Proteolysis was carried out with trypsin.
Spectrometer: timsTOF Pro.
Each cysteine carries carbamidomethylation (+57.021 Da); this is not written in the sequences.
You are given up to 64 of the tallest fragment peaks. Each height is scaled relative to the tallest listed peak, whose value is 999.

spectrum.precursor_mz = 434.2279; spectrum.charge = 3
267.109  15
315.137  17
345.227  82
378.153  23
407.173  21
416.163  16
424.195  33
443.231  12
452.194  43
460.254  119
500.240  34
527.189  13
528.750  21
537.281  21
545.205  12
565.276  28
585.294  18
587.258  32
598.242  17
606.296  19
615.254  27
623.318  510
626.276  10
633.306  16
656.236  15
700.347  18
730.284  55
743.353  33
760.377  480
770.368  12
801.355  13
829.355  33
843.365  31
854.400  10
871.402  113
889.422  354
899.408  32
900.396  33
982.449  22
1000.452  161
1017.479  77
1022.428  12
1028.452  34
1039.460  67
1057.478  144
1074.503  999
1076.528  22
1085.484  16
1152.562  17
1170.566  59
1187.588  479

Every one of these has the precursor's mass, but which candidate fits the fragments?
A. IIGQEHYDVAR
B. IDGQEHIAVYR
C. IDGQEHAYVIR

Choice A, IIGQEHYDVAR. Ion types: b and y; matched: 8 for A, 1 for B and 1 for C.

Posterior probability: 99%
Interpreted peaks:
267.109 → internal-EH
345.227 → y3
443.231 → y4-NH3
452.194 → internal-GQEH
460.254 → y4
500.240 → y8-H2O++
528.750 → y9-H2O++
545.205 → internal-EHYD
585.294 → y10-H2O++
606.296 → y5-NH3
623.318 → y5
743.353 → y6-NH3
760.377 → y6
889.422 → y7
1000.452 → y8-NH3
1017.479 → y8
1057.478 → y9-NH3
1074.503 → y9
1170.566 → y10-NH3
1187.588 → y10